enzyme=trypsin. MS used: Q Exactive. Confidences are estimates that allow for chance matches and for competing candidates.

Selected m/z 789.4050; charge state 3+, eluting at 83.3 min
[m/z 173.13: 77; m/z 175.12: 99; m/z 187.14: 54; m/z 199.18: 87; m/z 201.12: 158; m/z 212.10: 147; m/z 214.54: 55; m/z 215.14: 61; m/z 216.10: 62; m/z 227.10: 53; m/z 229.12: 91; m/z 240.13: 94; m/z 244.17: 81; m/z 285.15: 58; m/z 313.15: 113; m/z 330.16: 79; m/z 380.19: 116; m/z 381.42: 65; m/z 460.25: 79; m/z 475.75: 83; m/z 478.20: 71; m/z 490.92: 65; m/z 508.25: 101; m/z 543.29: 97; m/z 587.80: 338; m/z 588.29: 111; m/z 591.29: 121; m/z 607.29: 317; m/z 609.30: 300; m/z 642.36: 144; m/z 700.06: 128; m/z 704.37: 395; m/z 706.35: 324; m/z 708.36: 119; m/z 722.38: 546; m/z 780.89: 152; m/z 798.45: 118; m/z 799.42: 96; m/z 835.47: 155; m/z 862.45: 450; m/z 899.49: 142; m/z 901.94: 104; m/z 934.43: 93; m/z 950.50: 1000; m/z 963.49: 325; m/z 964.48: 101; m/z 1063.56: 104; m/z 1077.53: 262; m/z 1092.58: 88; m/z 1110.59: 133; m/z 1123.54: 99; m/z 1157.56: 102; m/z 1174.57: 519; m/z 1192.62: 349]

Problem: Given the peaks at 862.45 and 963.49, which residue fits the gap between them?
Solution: Difference 101.04, in line with threonine (T) (residue mass 101.05).

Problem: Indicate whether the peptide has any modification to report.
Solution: Yes: oxidation on M17.

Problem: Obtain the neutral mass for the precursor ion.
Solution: The m/z less the proton mass (1.00728), all multiplied by 3, is 2365.193 Da.

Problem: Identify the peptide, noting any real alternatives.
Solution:
1) IEHQTILDIEPNTGVVM[+15.9949]NAQK (confidence 99%)

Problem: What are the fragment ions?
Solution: 201.12 (int. LD-CO), 212.10 (int. PN), 215.14 (a2), 216.10 (int. NT), 227.10 (int. EP), 229.12 (int. LD), 313.15 (int. PNT), 380.19 (b3), 460.25 (y4), 475.75 (b8++), 508.25 (b4), 543.29 (y5-CH4SO), 587.80 (y11++), 588.29 (b10-NH3++), 591.29 (b5-H2O), 607.29 (y5), 609.30 (b5), 642.36 (y6-CH4SO), 704.37 (b6-H2O), 706.35 (y6), 722.38 (b6), 798.45 (y8-CH4SO), 835.47 (b7), 862.45 (y8), 899.49 (y9-CH4SO), 950.50 (b8), 963.49 (y9), 1063.56 (b9), 1077.53 (y10), 1110.59 (y11-CH4SO), 1157.56 (y11-NH3), 1174.57 (y11), 1192.62 (b10)